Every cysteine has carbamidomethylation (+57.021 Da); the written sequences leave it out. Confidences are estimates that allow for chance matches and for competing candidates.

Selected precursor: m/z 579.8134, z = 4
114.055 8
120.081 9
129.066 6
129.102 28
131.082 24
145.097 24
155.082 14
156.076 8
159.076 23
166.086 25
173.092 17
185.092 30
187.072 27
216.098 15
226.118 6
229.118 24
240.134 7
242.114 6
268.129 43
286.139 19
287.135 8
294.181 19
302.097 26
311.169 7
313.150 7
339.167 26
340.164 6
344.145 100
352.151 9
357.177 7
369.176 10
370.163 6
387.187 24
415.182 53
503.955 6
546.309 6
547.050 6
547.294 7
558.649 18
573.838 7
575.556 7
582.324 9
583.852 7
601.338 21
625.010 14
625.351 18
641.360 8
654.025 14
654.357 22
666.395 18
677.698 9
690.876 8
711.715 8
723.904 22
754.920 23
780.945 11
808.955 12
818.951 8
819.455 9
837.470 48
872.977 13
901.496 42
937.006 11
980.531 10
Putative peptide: (ac)-AATASAGAGGIDGKPRTSPKSVKF
ID confidence: confident, 99%
Next best: none
Elemental formula: C100H166N30O33; Monoisotopic mass: 2315.2234 Da; Mass error: +0.5 ppm; Explained intensity: 58%; Backbone bonds with an ion: 14 of 23; From protein: Mitochondrial 2-oxoglutarate/malate carrier protein (SLC25A11, Q02978); Measured neutral mass: 2315.224 Da
Matched peaks:
b1	114.055
immonium F	120.081
int. AG	129.066
int. AS-CO	131.082
int. AT-CO	145.097
int. AT-H2O	155.082
int. AS	159.076
y1	166.086
int. AT	173.092
b2	185.092
int. SAG	216.098
int. ID	229.118
b3-H2O	268.129
b3	286.139
int. ASAG	287.135
y2	294.181
b4-H2O	339.167
b4	357.177
y16 3+	558.649
y10 2+	573.838
parent-NH3 4+	575.556
y17 3+	582.324
y18 3+	601.338
y19 3+	625.010
y20 3+	654.025
y20 3+ isotope	654.357
y12 2+	666.395
y21 3+	677.698
y13 2+	723.904
y15 2+	808.955
y16 2+	837.470
y17 2+	872.977
y18 2+	901.496
y19 2+	937.006
y20 2+	980.531

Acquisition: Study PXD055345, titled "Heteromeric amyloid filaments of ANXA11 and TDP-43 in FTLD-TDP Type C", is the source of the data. Sample: Homo sapiens. Sample conditions: material: prefrontal cortex, sarkosyl-insoluble filament extract; clinical group: FTLD-TDP type C; extract: sarkosyl-insoluble, chymotrypsin digest; fraction: 5. Digestion: chymotrypsin. Mass spectrometer: Q Exactive Plus. Fragmentation method: HCD.